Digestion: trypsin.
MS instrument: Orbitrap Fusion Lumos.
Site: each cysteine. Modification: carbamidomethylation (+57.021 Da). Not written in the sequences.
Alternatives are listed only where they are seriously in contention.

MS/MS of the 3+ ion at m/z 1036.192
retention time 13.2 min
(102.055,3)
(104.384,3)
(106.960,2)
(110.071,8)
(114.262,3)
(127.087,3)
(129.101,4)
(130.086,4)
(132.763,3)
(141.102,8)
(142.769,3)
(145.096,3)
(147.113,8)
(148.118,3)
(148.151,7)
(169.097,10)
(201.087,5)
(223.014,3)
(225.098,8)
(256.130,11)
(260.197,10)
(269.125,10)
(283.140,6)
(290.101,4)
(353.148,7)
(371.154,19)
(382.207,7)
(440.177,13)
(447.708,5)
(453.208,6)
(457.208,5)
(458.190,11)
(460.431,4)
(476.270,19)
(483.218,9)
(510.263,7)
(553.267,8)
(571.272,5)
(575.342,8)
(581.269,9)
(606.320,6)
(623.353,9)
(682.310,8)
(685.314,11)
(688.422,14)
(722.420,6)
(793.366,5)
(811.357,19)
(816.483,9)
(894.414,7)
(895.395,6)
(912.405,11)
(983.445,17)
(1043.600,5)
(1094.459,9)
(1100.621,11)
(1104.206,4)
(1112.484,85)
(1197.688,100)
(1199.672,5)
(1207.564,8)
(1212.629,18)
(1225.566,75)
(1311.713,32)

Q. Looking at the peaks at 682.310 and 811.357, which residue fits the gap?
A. Gap 129.047: glutamate (E), residue mass 129.043.

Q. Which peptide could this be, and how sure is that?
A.
1. HSVEQTETAELPASDSINPGNLQLVSELK (confidence 0.99)

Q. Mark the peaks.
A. 147.113 (y(1)), 260.197 (y(2)), 476.270 (y(4)), 575.342 (y(5)), 688.422 (y(6)), 816.483 (y(7)), 1043.600 (y(9)), 1100.621 (y(10)), 1197.688 (y(11)), 1311.713 (y(12)), 225.098 (b(2)), 453.208 (b(4)), 581.269 (b(5)), 682.310 (b(6)), 811.357 (b(7)), 912.405 (b(8)), 983.445 (b(9)), 1112.484 (b(10)), 1225.566 (b(11)), 129.101 (y(1)-H2O), 130.086 (y(1)-NH3), 483.218 (b(9)-H2O²⁺), 1207.564 (b(11)-H2O), 141.102 (internal PA-CO), 169.097 (internal PA), 201.087 (internal AE), 256.130 (internal PAS), 269.125 (internal NPG), 371.154 (internal PASD), 382.207 (internal INPG), 458.190 (internal PASDS), 510.263 (internal PGNLQ), 571.272 (internal PASDSI), 623.353 (internal PGNLQL), 102.055 (immonium E), 110.071 (immonium H)

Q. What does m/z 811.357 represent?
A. Peak at m/z 811.357, assigned b(7): the first 7 residues (HSVEQTE), charge 1+.

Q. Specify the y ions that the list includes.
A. y1, y2, y4, y5, y6, y7, y9, y10, y11 and y12.